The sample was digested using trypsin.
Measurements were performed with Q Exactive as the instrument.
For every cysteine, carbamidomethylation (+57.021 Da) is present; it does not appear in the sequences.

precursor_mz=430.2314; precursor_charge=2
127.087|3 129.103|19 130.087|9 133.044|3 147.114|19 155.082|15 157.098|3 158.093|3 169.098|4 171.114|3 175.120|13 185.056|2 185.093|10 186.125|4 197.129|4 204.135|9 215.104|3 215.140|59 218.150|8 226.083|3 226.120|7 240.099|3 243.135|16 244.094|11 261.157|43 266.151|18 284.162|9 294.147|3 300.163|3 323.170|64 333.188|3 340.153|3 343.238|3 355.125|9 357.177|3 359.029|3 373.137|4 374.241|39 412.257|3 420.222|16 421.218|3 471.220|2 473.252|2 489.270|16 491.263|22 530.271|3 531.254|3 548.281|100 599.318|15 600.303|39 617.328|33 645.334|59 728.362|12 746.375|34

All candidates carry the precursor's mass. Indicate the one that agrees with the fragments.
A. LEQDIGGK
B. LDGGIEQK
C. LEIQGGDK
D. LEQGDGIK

Answer: A
b and y ions with a match: 8 for A, 2 for B, 4 for C and 5 for D.

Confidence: 0.99
Interpreted peaks:
129.103 y1-H2O+
130.087 y1-NH3+
147.114 y1+
171.114 int(IG)
186.125 y2-H2O+
204.135 y2+
215.140 a2+
243.135 b2+
244.094 int(QD)
261.157 y3+
300.163 y6-H2O++
355.125 int(EQD-H2O)
357.177 int(QDI)
373.137 int(EQD)
374.241 y4+
489.270 y5+
599.318 y6-H2O+
600.303 y6-NH3+
617.328 y6+
728.362 y7-H2O+
746.375 y7+